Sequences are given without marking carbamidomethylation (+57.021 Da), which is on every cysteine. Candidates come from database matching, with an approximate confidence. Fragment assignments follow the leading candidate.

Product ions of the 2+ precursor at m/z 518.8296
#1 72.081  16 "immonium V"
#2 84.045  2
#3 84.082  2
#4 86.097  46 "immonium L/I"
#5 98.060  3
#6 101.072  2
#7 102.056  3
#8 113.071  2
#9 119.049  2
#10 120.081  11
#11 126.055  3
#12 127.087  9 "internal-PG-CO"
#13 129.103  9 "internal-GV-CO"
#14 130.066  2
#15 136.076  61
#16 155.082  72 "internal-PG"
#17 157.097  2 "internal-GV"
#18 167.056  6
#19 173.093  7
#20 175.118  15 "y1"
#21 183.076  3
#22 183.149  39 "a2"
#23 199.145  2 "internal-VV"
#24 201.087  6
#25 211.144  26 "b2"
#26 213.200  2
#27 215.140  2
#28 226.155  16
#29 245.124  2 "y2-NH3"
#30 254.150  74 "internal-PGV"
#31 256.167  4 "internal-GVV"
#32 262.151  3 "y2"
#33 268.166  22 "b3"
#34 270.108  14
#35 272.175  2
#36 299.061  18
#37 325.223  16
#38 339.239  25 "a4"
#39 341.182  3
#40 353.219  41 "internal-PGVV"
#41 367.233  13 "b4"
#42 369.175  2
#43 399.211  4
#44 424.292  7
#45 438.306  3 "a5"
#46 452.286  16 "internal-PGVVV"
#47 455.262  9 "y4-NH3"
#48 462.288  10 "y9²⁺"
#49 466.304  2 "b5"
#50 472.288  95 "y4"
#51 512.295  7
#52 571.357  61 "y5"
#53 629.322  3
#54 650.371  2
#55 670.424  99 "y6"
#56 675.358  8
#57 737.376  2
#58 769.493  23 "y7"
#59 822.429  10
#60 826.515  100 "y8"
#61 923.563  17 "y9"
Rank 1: IPGVVVPISR - tentative, 50% / LPGVVVPISR - tentative, 50%
Mass alone cannot separate the I and L versions.

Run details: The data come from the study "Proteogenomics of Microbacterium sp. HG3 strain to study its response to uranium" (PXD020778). Sample: Microbacterium sp. Experimental condition: strain: HG3. Digestion: trypsin. Acquisition instrument: Q Exactive HF.